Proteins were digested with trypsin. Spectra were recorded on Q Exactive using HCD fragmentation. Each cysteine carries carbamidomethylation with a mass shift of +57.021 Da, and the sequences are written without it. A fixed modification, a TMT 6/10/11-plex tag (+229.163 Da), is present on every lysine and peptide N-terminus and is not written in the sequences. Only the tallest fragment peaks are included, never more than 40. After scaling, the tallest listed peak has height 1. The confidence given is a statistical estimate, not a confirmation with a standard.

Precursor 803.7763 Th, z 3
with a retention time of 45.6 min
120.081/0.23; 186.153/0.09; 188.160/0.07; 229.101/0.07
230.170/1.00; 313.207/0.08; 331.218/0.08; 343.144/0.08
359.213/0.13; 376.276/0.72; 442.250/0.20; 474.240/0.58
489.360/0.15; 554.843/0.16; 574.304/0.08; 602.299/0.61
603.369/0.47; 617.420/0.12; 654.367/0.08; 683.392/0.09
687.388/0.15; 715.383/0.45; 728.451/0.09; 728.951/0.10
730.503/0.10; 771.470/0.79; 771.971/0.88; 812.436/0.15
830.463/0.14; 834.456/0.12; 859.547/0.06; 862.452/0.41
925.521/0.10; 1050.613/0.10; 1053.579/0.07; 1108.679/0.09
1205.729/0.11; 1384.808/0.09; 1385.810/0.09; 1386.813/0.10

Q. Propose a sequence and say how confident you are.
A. EDQIFPMNPPKYDK (confidence 99%)

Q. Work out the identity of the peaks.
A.
imm. F: 120.081
int. PM: 229.101
cleaved tag: 230.170
a1+: 331.218
int. PMN: 343.144
b1+: 359.213
y1+: 376.276
b2+: 474.240
y5++: 554.843
a3+: 574.304
b3+: 602.299
y6++: 603.369
y3+: 654.367
a4+: 687.388
b4+: 715.383
int. PPKYD: 830.463
a5+: 834.456
b5+: 862.452
y5+: 1108.679
y6+: 1205.729

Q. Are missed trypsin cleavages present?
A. Missed cleavages: 1; C-terminal to K11.

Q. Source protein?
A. Myosin-2 (Myh2, G3UW82), residues 74 to 87.

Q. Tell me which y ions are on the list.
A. y1, y3, y5 and y6.